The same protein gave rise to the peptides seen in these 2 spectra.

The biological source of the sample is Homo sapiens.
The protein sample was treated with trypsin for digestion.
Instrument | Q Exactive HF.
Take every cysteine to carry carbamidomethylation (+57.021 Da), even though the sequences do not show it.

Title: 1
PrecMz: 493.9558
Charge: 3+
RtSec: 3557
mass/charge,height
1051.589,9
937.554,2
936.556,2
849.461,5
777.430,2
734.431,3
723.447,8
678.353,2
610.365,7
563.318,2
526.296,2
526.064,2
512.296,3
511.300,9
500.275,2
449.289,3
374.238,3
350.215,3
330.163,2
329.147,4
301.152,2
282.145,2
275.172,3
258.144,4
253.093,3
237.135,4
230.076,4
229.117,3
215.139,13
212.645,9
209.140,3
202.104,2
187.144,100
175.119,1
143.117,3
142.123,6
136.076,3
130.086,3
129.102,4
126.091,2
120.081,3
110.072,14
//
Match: TITLDGGVLVHVQK (99%)
Fragment annotation: 187.144 [a2+], 110.072 [H immonium], 215.139 [b2+], 511.300 [y4+], 1051.589 [y10+], 723.447 [y6+], 610.365 [y5+], 230.076 [internal-DGG], 237.135 [internal-VH], 258.144 [y2-NH3+], 129.102 [y1-H2O+], 329.147 [internal-DGGV], 374.238 [y3+], 130.086 [y1-NH3+], 229.117 [internal-LD], 209.140 [internal-VH-CO], 275.172 [y2+], 350.215 [internal-LVH], 937.554 [y9+ iso1], 936.556 [y9+], 526.296 [y10++], 330.163 [internal-TLD]

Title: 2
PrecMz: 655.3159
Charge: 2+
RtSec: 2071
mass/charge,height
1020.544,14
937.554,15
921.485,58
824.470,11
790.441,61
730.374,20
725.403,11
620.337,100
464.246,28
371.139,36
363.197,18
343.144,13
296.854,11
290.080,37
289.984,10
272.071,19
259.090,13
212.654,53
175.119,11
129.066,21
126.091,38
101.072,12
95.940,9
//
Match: ECVMK(ac)GVTSTR (99%)
Fragment annotation: 620.337 [y6+], 790.441 [y7+], 921.485 [y8+], 126.091 [K(ac)-NH3 immonium], 290.080 [b2+], 371.139 [b3-H2O+], 464.246 [y4+], 272.071 [b2-H2O+], 363.197 [y3+], 1020.544 [y9+], 175.119 [y1+]

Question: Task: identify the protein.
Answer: Fatty acid-binding protein, adipocyte (FABP4, P15090).

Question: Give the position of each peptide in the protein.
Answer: TITLDGGVLVHVQK (84-97), ECVMKGVTSTR (117-127).

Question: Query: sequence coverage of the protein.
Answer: Covered residues: 25/132 (19%).